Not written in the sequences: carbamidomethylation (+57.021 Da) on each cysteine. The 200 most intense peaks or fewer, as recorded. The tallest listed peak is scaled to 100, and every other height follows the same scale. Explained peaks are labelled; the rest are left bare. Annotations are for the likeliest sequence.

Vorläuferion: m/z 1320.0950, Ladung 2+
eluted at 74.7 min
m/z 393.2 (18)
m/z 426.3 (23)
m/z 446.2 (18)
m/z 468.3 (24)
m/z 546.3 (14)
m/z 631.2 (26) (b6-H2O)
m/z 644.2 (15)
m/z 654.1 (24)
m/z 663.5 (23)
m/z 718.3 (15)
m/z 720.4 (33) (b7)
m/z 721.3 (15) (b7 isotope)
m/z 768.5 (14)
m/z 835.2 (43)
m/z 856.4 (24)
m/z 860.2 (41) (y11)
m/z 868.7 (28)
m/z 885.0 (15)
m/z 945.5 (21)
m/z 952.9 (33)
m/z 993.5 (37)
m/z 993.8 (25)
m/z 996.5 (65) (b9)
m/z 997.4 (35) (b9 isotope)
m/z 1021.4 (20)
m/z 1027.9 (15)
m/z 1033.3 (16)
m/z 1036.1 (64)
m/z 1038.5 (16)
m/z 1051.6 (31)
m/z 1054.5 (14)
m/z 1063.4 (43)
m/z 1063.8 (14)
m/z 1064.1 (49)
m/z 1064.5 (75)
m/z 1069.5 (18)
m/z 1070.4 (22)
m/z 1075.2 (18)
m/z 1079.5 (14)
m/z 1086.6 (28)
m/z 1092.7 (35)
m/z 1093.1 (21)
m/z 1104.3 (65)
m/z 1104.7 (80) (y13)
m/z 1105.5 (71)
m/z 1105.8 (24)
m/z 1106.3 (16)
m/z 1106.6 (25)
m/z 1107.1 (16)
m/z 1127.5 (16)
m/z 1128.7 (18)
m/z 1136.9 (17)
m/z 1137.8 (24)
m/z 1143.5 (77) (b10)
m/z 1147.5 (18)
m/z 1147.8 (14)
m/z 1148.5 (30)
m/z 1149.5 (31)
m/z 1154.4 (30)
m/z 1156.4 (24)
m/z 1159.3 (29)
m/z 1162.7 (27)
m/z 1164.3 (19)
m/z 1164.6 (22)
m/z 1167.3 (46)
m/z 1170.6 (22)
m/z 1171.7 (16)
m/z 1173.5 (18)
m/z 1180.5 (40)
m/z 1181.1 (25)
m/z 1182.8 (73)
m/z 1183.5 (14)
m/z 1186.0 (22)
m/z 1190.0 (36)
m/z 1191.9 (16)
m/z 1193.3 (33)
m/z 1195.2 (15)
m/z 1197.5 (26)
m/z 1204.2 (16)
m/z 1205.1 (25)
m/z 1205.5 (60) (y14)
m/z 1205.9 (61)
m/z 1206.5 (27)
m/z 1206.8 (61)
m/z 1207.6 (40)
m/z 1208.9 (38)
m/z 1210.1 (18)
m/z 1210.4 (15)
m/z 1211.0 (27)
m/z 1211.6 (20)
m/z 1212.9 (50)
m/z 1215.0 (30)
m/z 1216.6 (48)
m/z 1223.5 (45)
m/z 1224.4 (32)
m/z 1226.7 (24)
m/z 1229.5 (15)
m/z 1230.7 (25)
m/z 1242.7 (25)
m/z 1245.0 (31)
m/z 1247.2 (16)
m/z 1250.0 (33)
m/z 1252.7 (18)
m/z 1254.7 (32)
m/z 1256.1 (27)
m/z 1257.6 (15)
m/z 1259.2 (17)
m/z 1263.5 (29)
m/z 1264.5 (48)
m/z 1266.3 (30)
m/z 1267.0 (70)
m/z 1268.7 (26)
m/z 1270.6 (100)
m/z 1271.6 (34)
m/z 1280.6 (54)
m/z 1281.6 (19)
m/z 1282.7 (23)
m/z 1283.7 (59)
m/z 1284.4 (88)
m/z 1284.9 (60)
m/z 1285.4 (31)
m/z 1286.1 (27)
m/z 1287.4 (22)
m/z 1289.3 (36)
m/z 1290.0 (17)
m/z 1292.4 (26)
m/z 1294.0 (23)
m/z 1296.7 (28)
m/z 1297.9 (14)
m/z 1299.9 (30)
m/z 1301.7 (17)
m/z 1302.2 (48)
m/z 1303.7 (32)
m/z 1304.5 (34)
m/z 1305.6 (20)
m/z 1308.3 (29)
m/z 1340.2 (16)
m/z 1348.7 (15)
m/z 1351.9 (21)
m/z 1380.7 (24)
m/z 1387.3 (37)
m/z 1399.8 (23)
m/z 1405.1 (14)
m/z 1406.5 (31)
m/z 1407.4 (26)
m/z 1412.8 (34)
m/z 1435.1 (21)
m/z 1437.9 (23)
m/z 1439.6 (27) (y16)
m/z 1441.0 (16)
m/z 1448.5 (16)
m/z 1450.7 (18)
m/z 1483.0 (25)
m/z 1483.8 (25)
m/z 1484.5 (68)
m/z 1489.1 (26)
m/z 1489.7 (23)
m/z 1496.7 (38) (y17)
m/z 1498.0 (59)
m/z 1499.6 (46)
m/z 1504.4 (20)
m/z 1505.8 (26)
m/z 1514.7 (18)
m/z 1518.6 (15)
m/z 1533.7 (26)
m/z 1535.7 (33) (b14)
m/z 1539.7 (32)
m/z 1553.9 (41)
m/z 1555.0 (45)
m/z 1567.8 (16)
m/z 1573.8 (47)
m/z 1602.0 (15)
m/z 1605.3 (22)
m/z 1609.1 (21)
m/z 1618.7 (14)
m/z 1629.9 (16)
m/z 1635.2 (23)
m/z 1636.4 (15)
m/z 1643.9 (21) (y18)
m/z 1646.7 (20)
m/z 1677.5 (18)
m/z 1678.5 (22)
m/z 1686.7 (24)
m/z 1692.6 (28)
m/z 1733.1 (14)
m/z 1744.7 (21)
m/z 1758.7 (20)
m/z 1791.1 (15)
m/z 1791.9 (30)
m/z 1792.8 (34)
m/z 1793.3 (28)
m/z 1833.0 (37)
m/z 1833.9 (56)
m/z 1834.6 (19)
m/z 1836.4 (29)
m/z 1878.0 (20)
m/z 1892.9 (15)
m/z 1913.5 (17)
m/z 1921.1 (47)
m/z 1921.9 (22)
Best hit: SADDIFAEFFGFSTPFGGGGGGTGGQR - 0.90
PTMs: none | Formula: C118H163N31O39 | Bond coverage: 7 of 26 | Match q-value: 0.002 | Protein: (thale cress) hypothetical protein (At4g28480, A0A178V4Q1) | Position in protein: 106-132 | Organism: Arabidopsis thaliana | Measured neutral mass: 2638.175 Da | Residues the ladder does not order: S1-A7, E8-F9, F12-S13, P15-F16, G17-R27

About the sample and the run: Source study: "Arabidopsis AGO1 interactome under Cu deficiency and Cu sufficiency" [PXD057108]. The analysed material came from Arabidopsis thaliana. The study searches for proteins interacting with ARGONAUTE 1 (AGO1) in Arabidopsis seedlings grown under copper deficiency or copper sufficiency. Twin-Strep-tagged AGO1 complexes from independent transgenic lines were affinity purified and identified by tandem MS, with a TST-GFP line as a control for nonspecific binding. Conditions of this sample: strain: Col-0; material: seedlings; time: 12 days growth; extract: Strep-Tactin affinity purification of TST-AGO1 complexes. enzyme=trypsin. MS2 spectra: CID, acquired on Orbitrap Fusion. Fragments were measured at unit resolution, so match them within 0.5 m/z.